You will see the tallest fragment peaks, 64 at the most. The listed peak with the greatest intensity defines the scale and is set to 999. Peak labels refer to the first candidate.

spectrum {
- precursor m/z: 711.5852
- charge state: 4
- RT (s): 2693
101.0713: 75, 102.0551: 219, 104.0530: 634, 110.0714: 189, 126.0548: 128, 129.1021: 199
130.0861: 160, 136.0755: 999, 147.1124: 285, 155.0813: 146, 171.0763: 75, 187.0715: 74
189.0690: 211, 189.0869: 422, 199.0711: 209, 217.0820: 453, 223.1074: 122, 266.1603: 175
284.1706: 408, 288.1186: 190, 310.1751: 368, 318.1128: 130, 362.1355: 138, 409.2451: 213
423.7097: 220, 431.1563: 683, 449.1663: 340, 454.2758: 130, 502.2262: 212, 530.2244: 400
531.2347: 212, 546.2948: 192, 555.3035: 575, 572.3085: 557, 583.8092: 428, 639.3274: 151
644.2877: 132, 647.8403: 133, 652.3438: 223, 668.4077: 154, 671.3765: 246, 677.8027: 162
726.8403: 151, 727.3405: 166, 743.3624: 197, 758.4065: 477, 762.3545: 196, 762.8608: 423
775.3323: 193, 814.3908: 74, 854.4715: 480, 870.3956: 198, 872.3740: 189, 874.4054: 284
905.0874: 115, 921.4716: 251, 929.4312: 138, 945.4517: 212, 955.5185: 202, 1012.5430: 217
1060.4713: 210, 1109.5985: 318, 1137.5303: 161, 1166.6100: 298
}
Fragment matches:
immonium Q: 101.0713
immonium E: 102.0551
immonium M: 104.0530
immonium H: 110.0714
y1-H2O: 129.1021
y1-NH3: 130.0861
y1: 147.1124
b2: 189.0690
y2-H2O: 266.1603
y2: 284.1706
int ADT: 288.1186
b3: 318.1128
y4: 454.2758
y11-H2O++: 546.2948
y11++: 555.3035
y12++: 583.8092
y13-NH3++: 639.3274
b13-H2O++: 644.2877
y13++: 647.8403
y6: 668.4077
b7: 775.3323
y8: 854.4715
b8: 874.4054
b9: 945.4517
y9: 955.5185
y10: 1012.5430
b10: 1060.4713
y11: 1109.5985
y12: 1166.6100
Candidate sequences: {"MGEETRAVADTGSEDQGPGTGELTAVHK": "99%"}
Modifications: none | Elemental formula: C115H187N35O47S | Bonds covered: 16 of 27 | Protein match: Zinc fingers and homeoboxes protein 3 (ZHX3, Q9H4I2) | Protein's organism: Homo sapiens | Observed mass: 2842.312 Da

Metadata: The sample was sourced from Homo sapiens. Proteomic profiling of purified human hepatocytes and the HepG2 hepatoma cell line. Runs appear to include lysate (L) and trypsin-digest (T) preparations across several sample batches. Recorded for this sample: method: Q Exactive, LC-MS/MS. Enzyme used for proteolysis: trypsin. These are HCD spectra.